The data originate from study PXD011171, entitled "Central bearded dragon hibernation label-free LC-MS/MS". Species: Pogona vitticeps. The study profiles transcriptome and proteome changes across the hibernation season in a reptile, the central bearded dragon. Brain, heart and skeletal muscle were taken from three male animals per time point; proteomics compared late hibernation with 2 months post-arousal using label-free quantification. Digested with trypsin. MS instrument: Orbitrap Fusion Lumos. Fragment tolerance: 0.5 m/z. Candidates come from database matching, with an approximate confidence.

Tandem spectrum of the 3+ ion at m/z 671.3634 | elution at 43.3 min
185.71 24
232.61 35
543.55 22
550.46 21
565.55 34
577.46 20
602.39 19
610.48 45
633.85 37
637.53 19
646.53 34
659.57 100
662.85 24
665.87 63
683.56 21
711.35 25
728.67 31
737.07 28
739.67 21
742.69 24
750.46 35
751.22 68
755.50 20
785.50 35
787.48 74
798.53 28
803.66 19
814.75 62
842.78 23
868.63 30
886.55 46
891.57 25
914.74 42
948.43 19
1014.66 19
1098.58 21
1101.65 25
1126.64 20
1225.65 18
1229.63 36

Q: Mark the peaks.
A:
602.39,y6
659.57,y7 +G
787.48,y8 +K
886.55,y9 +V
1014.66,y10 +Q
1101.65,y11 +S
750.46,y15^2+
814.75,y16^2+ +K
543.55,y16^3+
914.74,y18^2+ +AE
610.48,y18^3+
633.85,y19^3+ +A
683.56,b7
798.53,b8 +D
1126.64,b11 +LSQ
1225.65,b12 +V

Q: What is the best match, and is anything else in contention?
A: LAAEKGIDLSQVKGTGPDGR, probability 99%

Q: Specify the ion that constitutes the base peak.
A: What appears at m/z 659.57 is y7, namely the last 7 residues (GTGPDGR), charge 1+.

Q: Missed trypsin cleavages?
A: Missed after K5 and K13; count 2.

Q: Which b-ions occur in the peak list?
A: b7, b8, b11 and b12.

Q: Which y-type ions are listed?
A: y6, y7, y8, y9, y10, y11, y15, y16, y18 and y19.